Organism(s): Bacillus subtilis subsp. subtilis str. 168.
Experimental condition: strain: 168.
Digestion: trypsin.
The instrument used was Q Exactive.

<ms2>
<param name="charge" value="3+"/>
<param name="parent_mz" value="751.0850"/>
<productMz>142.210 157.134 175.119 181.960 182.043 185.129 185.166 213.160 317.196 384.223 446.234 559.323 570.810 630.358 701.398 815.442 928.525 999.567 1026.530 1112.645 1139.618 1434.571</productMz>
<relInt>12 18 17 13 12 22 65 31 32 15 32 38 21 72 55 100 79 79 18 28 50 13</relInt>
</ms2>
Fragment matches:
y8	815.442
y9	928.525
y10	999.567
y6	630.358
a2	185.166
y7	701.398
b11	1139.618
y5	559.323
y3	317.196
y4	446.234
b2	213.160
y11	1112.645
int(IA)	185.129
b10	1026.530
int(IA-28)	157.134
y1	175.119
b4	384.223
Peptide call: VINGIADQTNLLALNAAIEAAR - near certain, 99%
PTMs: none
Chemical formula: C97H167N29O32
Calculated monoisotopic mass: 2250.2332 Da
Mass error: -0.0 ppm